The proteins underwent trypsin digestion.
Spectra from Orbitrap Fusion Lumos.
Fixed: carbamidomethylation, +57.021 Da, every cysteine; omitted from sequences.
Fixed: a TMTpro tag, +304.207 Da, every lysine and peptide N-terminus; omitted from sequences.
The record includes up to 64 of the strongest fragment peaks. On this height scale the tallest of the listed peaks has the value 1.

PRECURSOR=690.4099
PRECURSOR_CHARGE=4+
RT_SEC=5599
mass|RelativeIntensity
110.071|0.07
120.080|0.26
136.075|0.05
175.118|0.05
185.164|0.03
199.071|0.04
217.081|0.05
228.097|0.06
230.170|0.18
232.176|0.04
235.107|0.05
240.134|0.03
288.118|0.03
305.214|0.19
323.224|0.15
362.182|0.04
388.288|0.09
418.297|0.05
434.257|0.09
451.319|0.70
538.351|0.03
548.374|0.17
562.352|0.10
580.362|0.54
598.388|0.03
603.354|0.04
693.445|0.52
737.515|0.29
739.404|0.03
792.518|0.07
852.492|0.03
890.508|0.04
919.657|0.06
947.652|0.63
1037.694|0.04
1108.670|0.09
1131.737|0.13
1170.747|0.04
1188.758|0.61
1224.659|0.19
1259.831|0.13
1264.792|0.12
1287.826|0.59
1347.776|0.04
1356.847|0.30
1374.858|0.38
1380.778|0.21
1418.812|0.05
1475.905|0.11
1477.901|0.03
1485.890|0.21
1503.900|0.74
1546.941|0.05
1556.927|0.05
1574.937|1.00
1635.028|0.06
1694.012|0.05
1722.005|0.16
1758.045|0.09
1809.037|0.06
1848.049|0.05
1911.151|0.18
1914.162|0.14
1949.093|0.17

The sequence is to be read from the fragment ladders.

Neutral precursor mass: 2757.610 Da, from m/z 690.4099 at charge 4+.

y ladder as read from the C-terminus, with water plus a proton (19.018) as the base:
y1 451.319: +432.301 = K(+304.21)
y2 580.362: +129.043 = E
y3 693.445: +113.083 = L/I
y4 792.518: +99.073 = V
Remainder from the last y ion to MH+: 1966.10 = a gap that this step does not resolve

We read the b series from the N-terminus, starting from a proton (1.007):
b1 737.515: +736.508 = K(+304.21) with the terminal +304.21
b3 947.652: +210.137 = a gap that fits L/I + P (order open)
b5 1131.737: +184.085 = a gap that fits P + S (order open)
b6 1188.758: +57.021 = G
b7 1287.826: +99.068 = V
b8 1374.858: +87.032 = S
b9 1503.900: +129.042 = E
b10 1574.937: +71.037 = A
b11 1722.005: +147.068 = F
b12 1809.037: +87.032 = S

b 1809.037 plus y 792.518 differs from the neutral mass plus two protons by 158.07 = a gap that fits A + S, or G + T (order open)

Result: K{210.137}{184.085}GVSEAFS{158.07}VLEK, incomplete where a mass is shown. Leu and Ile weigh the same, so both are written L.

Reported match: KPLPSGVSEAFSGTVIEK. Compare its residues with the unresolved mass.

- PL: calculated 210.137, observed 210.137
- PS: calculated 184.085, observed 184.085
- GT: calculated 158.069, observed 158.07
Whole peptide: calculated 2757.610 Da, measured 2757.610.

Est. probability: 99%
Matched peaks: 451.32 (y1), 580.36 (y2), 693.45 (y3), 792.52 (y4), 737.52 (b1), 947.65 (b3), 1131.74 (b5), 1188.76 (b6), 1287.83 (b7), 1374.86 (b8), 1503.90 (b9), 1574.94 (b10), 1722.01 (b11), 1809.04 (b12), 562.35 (y2-H2O), 1170.75 (b6-H2O), 1356.85 (b8-H2O), 1485.89 (b9-H2O), 1556.93 (b10-H2O), 1848.05 (b13-H2O), 1949.09 (b14-H2O), 919.66 (a3), 1259.83 (a7), 1475.91 (a9), 1546.94 (a10), 1694.01 (a11), 199.07 (internal SE-H2O), 217.08 (internal SE), 235.11 (internal FS), 288.12 (internal SEA), 120.08 (imm. F), 305.21 (intact tag)